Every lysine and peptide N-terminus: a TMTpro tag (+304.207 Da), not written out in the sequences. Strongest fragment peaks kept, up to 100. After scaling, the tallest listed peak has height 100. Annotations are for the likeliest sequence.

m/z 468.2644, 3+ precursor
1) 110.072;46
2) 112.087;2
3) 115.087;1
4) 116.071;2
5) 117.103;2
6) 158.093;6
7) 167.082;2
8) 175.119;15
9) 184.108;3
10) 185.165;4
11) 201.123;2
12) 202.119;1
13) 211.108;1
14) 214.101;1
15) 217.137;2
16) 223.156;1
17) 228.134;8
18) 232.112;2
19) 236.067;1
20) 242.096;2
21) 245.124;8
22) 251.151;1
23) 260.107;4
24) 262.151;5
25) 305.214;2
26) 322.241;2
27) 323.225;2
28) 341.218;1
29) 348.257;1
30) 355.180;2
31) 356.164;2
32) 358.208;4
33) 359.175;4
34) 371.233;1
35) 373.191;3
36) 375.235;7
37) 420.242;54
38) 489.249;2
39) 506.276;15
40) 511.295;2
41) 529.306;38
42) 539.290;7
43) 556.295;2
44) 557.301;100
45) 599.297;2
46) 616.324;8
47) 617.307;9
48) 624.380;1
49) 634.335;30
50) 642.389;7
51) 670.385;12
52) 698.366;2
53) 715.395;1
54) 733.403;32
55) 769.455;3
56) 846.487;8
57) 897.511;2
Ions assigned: y1 +R at 175.119; y2 +S at 262.151; y3 +L at 375.235; y4 +M at 506.276; y5 +Q at 634.335; y6 +V at 733.403; y7 +L at 846.487; b1 +D at 420.242; b2 +H at 557.301; b3 +L at 670.385; b4 +V at 769.455; b5 +Q at 897.511; y1-NH3 at 158.093; y2-NH3 at 245.124; y3-NH3 at 358.208; y4-NH3 at 489.249; y5-H2O at 616.324; y5-NH3 at 617.307; y6-H2O at 715.395; b2-H2O at 539.290; a2 at 529.306; a3 at 642.389; int(LS) at 201.123; int(HL-CO) at 223.156; int(VQ) at 228.134; int(QM-CO) at 232.112; int(HL) at 251.151; int(QM) at 260.107; int(LVQ) at 341.218; int(VQM) at 359.175; int(QML) at 373.191; imm(H) at 110.072; imm(R-NH3) at 112.087; tag ion at 305.214
Sequences that fit:
  DHLVQMLSR, probability 99%
Mods: only the fixed ones
Theoretical neutral mass: 1401.7723 Da
Share of listed intensity explained: 92%
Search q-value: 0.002
Protein: NLR family member X1 (NLRX1, Q86UT6)
Protein positions: 348-356
Order taken from the database: none

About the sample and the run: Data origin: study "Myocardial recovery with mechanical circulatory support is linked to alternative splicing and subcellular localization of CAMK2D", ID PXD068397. The material is from Homo sapiens. Enzyme used for proteolysis: trypsin. Acquired on Q Exactive HF-X. Where isotope peaks gave a fragment's charge, it was converted to its singly charged m/z.